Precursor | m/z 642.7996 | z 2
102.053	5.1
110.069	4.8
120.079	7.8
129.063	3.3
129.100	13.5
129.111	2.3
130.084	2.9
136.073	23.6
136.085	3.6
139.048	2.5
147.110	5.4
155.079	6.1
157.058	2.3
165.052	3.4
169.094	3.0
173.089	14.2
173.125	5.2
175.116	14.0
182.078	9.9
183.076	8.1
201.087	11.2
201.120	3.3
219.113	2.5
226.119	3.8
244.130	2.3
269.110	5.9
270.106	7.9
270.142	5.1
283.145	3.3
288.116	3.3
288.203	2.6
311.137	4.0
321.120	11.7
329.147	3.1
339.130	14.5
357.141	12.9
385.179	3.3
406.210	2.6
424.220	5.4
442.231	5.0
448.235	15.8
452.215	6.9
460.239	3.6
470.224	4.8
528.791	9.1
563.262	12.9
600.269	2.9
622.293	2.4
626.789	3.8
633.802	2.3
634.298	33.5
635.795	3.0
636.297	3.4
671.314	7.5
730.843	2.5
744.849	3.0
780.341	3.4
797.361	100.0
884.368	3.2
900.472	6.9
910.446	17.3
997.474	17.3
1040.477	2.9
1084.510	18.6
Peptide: EASSIYADC(cam)LR, 0.99
PTMs: carbamidomethylation on C9; Chemical formula: C53H85N15O20S; Calculated mass: 1283.5816 Da; Mass error: +2.4 ppm; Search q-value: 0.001; Measured neutral mass: 1283.585 Da
Fragment matches:
- 288.203: y2+
- 448.235: y3+
- 563.262: y4+
- 634.298: y5+
- 797.361: y6+
- 910.446: y7+
- 997.474: y8+
- 1084.510: y9+
- 201.087: b2+
- 288.116: b3+
- 780.341: y6-NH3+
- 183.076: b2-H2O+
- 270.106: b3-H2O+
- 357.141: b4-H2O+
- 470.224: b5-H2O+
- 102.053: a1+

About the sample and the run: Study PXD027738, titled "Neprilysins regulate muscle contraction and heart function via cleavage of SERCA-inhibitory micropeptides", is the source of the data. Sample source (organism): Drosophila melanogaster. Recorded for this sample: material: third instar larvae; genotype: mef2-Gal4 > UAS-Nep4A::roGFP (muscle overexpression of GFP-tagged Nep4); treatment: bait: Nep4A::roGFP; extract: anti-GFP pull-down, on-bead tryptic digest. Proteins were digested with trypsin. Instrument used: Q Exactive.